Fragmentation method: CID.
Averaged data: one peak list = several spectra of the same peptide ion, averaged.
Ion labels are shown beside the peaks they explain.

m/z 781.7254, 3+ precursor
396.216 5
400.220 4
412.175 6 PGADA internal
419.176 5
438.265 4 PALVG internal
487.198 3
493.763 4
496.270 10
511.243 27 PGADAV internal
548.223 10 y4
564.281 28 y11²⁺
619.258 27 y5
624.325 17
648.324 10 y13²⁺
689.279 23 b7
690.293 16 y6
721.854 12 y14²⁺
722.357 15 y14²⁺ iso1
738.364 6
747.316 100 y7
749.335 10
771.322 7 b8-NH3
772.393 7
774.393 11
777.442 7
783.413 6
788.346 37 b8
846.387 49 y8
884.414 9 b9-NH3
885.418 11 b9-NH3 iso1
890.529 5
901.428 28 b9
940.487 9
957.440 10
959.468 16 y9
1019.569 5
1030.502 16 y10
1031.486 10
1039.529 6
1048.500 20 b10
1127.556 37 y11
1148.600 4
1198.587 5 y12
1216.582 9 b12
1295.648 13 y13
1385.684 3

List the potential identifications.
YNPGADAVIFPAPALVGAAEEDR
Assignment confidence: 99%

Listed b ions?
b7, b8, b9, b10 and b12.

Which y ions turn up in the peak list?
y4, y5, y6, y7, y8, y9, y10, y11, y12, y13 and y14.

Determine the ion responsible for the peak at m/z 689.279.
Peak at m/z 689.279, assigned b7: the first 7 residues (YNPGADA), charge 1+.